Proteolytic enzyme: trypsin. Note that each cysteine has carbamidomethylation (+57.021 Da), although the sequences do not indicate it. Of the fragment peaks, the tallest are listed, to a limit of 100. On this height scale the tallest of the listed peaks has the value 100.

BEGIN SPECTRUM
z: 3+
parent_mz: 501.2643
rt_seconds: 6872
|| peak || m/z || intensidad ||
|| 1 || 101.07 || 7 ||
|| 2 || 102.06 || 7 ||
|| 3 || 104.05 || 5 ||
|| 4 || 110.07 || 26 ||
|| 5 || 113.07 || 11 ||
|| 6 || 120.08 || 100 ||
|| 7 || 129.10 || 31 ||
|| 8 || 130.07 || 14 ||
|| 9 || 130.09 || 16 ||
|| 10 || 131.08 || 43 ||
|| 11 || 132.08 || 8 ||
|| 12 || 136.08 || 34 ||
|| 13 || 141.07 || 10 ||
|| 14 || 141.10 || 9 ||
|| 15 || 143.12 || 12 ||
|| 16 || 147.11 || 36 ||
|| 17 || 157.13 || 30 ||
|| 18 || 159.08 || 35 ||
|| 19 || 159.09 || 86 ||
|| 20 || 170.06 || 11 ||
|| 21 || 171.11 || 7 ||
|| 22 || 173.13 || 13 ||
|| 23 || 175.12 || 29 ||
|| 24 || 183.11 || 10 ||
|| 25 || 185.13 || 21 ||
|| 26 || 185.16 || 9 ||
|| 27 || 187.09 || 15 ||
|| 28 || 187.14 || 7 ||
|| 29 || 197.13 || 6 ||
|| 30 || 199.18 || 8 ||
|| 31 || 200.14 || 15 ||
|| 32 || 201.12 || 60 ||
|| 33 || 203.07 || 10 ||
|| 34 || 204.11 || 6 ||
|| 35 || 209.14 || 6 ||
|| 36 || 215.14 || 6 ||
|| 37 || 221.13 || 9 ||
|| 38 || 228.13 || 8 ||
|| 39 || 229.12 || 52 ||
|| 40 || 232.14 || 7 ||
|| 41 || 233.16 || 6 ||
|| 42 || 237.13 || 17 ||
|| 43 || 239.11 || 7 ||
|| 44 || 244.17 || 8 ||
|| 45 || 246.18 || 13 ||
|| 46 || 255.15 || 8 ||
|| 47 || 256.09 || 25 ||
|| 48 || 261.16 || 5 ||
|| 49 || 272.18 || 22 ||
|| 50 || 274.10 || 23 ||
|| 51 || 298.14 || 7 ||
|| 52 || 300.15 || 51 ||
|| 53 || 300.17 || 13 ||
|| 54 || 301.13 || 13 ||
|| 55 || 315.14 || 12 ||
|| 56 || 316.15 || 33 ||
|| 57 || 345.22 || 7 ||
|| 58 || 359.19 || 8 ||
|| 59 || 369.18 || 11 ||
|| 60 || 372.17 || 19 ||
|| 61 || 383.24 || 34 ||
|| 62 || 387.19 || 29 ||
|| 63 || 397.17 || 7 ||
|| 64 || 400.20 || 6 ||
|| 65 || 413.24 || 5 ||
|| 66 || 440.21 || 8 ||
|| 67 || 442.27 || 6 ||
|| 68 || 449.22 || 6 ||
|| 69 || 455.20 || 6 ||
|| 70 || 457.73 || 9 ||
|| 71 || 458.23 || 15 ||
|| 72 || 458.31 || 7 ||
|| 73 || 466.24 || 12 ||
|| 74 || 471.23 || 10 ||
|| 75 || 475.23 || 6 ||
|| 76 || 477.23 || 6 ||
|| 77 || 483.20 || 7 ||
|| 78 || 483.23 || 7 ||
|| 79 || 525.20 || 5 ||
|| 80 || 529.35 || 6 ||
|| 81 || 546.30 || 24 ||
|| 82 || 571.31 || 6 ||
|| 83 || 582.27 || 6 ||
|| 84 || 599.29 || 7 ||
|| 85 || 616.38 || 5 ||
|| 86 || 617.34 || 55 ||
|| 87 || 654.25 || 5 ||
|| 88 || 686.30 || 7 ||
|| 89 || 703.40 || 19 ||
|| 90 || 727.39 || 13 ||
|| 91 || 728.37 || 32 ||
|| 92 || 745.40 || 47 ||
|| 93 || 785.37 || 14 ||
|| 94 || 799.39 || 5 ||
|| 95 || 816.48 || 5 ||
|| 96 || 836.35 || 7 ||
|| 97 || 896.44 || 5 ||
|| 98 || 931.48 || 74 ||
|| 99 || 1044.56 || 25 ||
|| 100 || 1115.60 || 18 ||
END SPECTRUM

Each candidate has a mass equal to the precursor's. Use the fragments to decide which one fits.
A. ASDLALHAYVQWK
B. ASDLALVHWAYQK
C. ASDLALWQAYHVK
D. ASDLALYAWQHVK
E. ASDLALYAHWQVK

Answer: C
Count of matched b and y ions: 10 for A, 10 for B, 15 for C, 12 for D and 11 for E.

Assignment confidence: 99%
Peak labels: y1+ = 147.11, y2+ = 246.18, y3+ = 383.24, y4+ = 546.30, y5+ = 617.34, y6+ = 745.40, y7+ = 931.48, y7++ = 466.24, y8+ = 1044.56, y9+ = 1115.60, b2+ = 159.08, b3+ = 274.10, b4+ = 387.19, b5+ = 458.23, b6+ = 571.31, y1-H2O+ = 129.10, y1-NH3+ = 130.09, y6-NH3+ = 728.37, y7-NH3++ = 457.73, b2-H2O+ = 141.07, b3-H2O+ = 256.09, b4-H2O+ = 369.18, b5-H2O+ = 440.21, a2+ = 131.08, a4+ = 359.19, internal LA-CO = 157.13, internal LA = 185.13, internal DL-CO = 201.12, internal SD = 203.07, internal HV-CO = 209.14, internal DL = 229.12, internal HV = 237.13, internal LW-CO = 272.18, internal SDL-H2O = 298.14, internal DLA = 300.15, internal LW = 300.17, internal YH = 301.13, internal WQ = 315.14, internal SDL = 316.15, internal AYH = 372.17, internal YHV = 400.20, internal DLAL = 413.24, internal AYHV = 471.23, immonium Q = 101.07, immonium H = 110.07, immonium Y = 136.08, immonium W = 159.09